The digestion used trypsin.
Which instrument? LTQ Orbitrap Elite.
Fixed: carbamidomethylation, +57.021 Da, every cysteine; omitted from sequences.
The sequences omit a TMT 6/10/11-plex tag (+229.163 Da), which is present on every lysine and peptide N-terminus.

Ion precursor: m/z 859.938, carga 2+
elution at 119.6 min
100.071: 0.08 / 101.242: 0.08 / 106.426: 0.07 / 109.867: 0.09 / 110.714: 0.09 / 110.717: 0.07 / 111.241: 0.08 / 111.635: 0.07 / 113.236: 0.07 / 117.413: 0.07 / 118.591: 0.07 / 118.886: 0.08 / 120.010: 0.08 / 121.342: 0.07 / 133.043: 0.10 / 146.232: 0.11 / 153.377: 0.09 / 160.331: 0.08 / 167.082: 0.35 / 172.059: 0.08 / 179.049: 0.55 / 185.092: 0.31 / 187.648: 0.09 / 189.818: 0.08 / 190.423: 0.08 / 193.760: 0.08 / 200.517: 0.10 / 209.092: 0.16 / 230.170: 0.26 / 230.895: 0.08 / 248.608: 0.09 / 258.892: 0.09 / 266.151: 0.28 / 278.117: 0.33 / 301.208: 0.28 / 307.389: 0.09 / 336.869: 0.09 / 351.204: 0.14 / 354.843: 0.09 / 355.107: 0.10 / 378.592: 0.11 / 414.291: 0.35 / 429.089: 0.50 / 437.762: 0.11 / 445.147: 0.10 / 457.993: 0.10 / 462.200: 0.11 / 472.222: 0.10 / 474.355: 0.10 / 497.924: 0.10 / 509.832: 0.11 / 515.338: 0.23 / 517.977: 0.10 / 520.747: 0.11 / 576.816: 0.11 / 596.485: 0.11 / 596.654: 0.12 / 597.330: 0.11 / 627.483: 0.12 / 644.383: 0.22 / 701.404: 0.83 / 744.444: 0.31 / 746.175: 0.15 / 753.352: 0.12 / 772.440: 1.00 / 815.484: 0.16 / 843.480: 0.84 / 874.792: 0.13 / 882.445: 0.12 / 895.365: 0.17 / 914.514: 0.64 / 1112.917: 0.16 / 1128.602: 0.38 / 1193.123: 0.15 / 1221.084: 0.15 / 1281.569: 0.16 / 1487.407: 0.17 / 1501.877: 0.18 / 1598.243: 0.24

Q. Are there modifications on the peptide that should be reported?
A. The answer is no.

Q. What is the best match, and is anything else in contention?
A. ALTEGAAAVDEPSVC
Confidence: 90%
Alternatives: -

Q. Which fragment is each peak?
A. 772.440 b6, 843.480 b7, 701.404 b5, 914.514 b8, 179.049 y1, 1128.602 b10, 414.291 b2, 167.082 internal PS-H2O, 278.117 y2, 185.092 internal PS, 744.444 a6, 301.208 b1, 230.170 intact tag, 515.338 b3, 644.383 b4, 815.484 a7, 462.200 y4, 133.043 imm. C(cam)

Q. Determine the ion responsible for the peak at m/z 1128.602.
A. Peak at m/z 1128.602, assigned b10: the first 10 residues (ALTEGAAAVD), charge 1+.

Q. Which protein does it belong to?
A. NADH-ubiquinone oxidoreductase 75 kDa subunit, mitochondrial (A0A3Q2FNI3), residues 717 to 731.

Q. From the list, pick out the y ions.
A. y1, y2 and y4.